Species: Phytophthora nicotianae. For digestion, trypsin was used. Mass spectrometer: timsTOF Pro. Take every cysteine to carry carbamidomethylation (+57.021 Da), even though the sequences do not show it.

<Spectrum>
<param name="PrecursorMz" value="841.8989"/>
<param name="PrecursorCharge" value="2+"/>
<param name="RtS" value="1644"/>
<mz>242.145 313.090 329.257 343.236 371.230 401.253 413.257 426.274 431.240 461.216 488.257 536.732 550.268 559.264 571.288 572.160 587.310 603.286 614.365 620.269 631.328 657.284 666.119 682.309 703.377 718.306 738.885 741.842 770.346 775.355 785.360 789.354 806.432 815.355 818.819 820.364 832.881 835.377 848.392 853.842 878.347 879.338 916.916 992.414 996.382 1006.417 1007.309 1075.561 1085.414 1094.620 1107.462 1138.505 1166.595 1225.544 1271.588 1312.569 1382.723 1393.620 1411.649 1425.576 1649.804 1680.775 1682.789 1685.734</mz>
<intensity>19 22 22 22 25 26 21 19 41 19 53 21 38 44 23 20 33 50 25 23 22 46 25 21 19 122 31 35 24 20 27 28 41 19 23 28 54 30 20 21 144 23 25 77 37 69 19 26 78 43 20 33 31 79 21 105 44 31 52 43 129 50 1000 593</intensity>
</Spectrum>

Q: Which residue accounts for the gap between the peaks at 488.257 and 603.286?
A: Subtraction gives 115.029, which matches the residue mass of asparagine (N) with deamidation (115.027).

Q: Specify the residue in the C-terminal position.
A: That is arginine (R).

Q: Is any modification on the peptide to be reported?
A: Yes, as follows: deamidation on N11.

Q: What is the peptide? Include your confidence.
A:
1. LSAVSSFICDN[+0.9840]GQQR (0.99)

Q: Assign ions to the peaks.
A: 343.236: a4 | 371.230: b4 | 431.240: y3 | 488.257: y4 | 603.286: y5 | 718.306: y6 | 741.842: y13++ | 785.360: y14++ | 832.881: parent-H2O++ | 878.347: y7 | 1138.505: y9 | 1225.544: y10 | 1312.569: y11 | 1393.620: y12-H2O | 1411.649: y12 | 1682.789: parent

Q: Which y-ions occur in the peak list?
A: y3, y4, y5, y6, y7, y9, y10, y11, y12, y13 and y14.

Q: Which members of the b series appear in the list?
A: b4.

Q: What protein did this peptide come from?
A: Glucosidase 2 subunit beta (AM588_10009735, A0A0W8DTZ5), residues 32 to 46; the same sequence is also encoded elsewhere (other genes: 5).